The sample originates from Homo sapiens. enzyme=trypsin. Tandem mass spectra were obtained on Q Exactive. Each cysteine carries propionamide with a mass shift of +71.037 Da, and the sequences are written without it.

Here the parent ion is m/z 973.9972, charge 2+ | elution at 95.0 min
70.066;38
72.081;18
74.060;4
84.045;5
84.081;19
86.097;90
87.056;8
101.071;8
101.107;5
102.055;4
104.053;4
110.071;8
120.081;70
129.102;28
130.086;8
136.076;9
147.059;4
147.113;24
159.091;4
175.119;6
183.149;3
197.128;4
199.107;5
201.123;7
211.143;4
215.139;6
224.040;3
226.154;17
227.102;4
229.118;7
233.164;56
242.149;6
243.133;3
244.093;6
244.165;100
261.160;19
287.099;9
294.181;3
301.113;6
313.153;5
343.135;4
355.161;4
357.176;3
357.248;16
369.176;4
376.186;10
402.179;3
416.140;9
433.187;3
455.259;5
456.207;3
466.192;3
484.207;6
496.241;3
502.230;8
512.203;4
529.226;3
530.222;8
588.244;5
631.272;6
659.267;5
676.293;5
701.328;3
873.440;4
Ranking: {"FLDGNELTLADCNLLPK": 0.90}
Monoisotopic mass: 1945.9819 Da
Error: -1.1 ppm
Intensity explained: 80%
Species: Homo sapiens
Order not fixed by the main ion series: F1-L2, G4-E6, L7-L14
Annotated peaks:
* 70.07 = immonium P
* 74.06 = immonium T
* 84.05 = immonium E-H2O
* 84.08 = immonium K-NH3
* 86.10 = immonium L/I
* 87.06 = immonium N
* 101.11 = immonium K
* 102.06 = immonium E
* 120.08 = immonium F
* 129.10 = y1-H2O
* 130.09 = y1-NH3
* 147.11 = y1
* 183.15 = internal LP-CO
* 197.13 = internal LT-H2O
* 201.12 = internal LD-CO
* 211.14 = internal LP
* 215.14 = internal LT
* 226.15 = y2-H2O
* 229.12 = internal LD
* 233.16 = a2
* 243.13 = internal EL
* 244.09 = internal NE
* 244.17 = y2
* 261.16 = b2
* 287.10 = internal DGN
* 301.11 = internal GNE
* 357.18 = internal NEL
* 357.25 = y3
* 376.19 = b3
* 402.18 = internal CNL
* 416.14 = internal DGNE
* 530.22 = b5-NH3
* 659.27 = b6-NH3
* 676.29 = b6